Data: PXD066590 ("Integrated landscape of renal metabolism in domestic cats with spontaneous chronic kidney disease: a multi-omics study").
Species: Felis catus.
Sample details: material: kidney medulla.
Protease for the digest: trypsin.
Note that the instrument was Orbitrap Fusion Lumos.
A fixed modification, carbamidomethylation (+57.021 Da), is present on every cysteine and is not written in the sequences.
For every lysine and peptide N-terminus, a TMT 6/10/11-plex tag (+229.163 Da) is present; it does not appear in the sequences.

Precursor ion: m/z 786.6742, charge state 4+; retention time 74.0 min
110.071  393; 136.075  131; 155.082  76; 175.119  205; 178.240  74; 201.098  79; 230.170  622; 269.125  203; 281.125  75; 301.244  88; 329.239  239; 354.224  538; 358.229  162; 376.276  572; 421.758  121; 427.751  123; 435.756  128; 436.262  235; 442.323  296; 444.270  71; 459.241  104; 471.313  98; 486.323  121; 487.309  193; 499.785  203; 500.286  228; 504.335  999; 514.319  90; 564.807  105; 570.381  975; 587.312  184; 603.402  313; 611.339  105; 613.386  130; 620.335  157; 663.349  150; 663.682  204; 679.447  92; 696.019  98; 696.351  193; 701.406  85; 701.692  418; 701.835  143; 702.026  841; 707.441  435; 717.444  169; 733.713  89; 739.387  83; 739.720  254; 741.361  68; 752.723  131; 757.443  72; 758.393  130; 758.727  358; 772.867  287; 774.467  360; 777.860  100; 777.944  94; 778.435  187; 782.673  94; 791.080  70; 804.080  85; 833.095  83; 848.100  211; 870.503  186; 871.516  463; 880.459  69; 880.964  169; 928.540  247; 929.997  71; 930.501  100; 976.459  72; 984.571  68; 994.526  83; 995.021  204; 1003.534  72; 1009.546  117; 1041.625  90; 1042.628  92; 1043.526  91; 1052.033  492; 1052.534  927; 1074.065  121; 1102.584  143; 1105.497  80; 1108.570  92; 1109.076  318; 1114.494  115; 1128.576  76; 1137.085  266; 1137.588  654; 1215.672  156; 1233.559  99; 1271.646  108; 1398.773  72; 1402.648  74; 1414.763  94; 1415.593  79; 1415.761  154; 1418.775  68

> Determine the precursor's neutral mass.
That works out to 3142.668 Da: (m/z − 1.00728) × 4.

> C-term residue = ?
K (lysine).

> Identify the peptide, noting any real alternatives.
#1 VLQHYQECDKVEDLGPGNVQK, 99%

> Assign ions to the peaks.
504.335 -> y2; 570.381 -> b3; 1052.534 -> b13^2+ iso1; 702.026 -> b13^3+ iso1; 1137.588 -> y16^2+; 230.170 -> tag ion; 376.276 -> y1; 354.224 -> b4^2+; 1052.033 -> b13^2+; 871.516 -> y6; 707.441 -> b4; 701.692 -> b13^3+; 110.071 -> imm H; 774.467 -> y5; 758.727 -> y16^3+; 603.402 -> y3; 442.323 -> b2; 1137.085 -> b15^2+; 928.540 -> y7; 329.239 -> b1; 436.262 -> y6^2+; 500.286 -> b6^2+ iso1; 663.682 -> b12^3+ iso1; 499.785 -> b6^2+; 269.125 -> internal PGN; 487.309 -> y2-17; 870.503 -> b5; 587.312 -> b10^3+; 717.444 -> y4; 620.335 -> b11^3+; 663.349 -> b12^3+; 701.835 -> b9^2+; 136.075 -> imm Y; 758.393 -> b15^3+; 435.756 -> b5^2+; 427.751 -> y6-17^2+; 486.323 -> y2-18; 930.501 -> b11^2+ iso1; 1042.628 -> y8 iso1; 1108.570 -> b14^2+; 679.447 -> a4; 1043.526 -> b13-17^2+; 1041.625 -> y8; 301.244 -> a1; 701.406 -> internal DKVE; 994.526 -> b12^2+; 739.387 -> b14^3+; 1128.576 -> b15-17^2+; 155.082 -> internal GP; 757.443 -> y5-17; 929.997 -> b11^2+; 880.459 -> b10^2+
Probably mixed in: QLGTVQQVISDR, charge 2, m/z 786.95; its peaks: 175.119 -> y1; 471.313 -> b2; 984.571 -> b7; 1102.584 -> y10; 1215.672 -> y11; 1398.773 -> b11